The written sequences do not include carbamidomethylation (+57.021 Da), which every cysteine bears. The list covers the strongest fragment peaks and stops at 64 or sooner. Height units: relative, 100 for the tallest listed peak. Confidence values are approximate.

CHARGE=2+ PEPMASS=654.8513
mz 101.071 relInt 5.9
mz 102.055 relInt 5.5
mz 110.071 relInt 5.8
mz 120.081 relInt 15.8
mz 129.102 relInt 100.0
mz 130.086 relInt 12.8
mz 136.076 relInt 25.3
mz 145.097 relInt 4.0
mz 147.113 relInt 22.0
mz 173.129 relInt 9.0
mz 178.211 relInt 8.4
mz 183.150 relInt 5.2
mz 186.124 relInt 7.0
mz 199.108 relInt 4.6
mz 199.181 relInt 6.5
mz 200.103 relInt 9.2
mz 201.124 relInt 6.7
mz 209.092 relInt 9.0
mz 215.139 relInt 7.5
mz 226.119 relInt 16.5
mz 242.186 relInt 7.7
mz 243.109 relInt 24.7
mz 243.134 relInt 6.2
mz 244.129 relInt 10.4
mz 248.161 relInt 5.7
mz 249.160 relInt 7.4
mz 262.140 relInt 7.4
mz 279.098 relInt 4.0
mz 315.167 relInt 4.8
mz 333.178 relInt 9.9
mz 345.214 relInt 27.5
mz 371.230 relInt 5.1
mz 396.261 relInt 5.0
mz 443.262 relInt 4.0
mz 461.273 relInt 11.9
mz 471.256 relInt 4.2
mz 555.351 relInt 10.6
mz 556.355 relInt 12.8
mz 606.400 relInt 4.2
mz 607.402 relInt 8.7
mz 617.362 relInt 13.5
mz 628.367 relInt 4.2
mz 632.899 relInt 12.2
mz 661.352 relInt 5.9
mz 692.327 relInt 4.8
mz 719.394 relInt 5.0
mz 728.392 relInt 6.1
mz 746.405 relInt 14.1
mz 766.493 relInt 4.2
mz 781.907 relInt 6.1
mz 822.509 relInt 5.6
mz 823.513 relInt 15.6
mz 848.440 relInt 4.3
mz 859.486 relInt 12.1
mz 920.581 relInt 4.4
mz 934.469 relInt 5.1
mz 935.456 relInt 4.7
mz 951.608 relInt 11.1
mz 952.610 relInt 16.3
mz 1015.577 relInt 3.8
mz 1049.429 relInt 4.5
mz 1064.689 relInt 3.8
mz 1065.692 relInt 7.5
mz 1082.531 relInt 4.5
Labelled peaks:
ion	m/z
y1 +K	147.113
y2 +N[+0.9840]	262.140
b2 +KL	242.186
b5 +VEF	617.362
b6 +E	746.405
y1-H2O	129.102
y1-NH3	130.086
y2-H2O	244.129
b6-H2O	728.392
Imm-E	102.055
Imm-F	120.081
Assignment: KLVEFETLSN[+0.9840]K 90%
PTMs: deamidation on N10
Molecular formula: C59H97N13O20
Backbone bonds with an ion: 5 of 10
Residues whose order the peaks leave open: K1-L2, V3-F5, T7-S9

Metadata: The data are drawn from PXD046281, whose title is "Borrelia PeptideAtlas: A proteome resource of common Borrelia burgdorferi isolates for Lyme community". The sample was prepared from Borreliella burgdorferi. Recorded for this sample: run type: fraction series; strain: B31-5A4; extract: total proteome, high pH reversed-phase fractionation; fraction: fraction 7.